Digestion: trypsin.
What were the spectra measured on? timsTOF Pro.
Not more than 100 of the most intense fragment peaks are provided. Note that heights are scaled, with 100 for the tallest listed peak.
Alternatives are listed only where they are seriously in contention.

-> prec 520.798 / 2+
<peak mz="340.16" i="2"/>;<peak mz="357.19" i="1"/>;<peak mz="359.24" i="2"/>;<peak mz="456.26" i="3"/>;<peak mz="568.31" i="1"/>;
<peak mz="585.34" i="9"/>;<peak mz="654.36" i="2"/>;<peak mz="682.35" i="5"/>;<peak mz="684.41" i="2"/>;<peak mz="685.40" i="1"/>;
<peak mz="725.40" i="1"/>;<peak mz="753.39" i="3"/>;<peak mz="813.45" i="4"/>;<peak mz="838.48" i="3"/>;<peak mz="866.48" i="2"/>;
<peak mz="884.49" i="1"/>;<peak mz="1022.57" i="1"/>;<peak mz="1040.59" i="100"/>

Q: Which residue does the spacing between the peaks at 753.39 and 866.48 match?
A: That is a gap of 113.09, so it matches leucine or isoleucine (L/I) (residue mass 113.08).

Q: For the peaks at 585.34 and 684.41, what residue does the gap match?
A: Difference 99.07, in line with valine (V) (residue mass 99.07).

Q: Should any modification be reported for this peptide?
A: No modification to report.

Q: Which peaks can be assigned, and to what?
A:
y3: 359.24
y5: 585.34
y6: 684.41
y7: 813.45
b3: 357.19
b4: 456.26
b6: 682.35
b7: 753.39
b8: 866.48
y5-NH3: 568.31
b3-NH3: 340.16
a6: 654.36
a7: 725.40
a8: 838.48
parent: 1040.59

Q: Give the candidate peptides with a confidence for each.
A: AREVPEAIR
Reliability: confident, 99%

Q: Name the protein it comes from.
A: Small ribosomal subunit protein uS5 (rpsE, B8H4F1), residues 73 to 81.

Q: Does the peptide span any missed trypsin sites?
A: Cleavage did not occur after R2; the total is 1.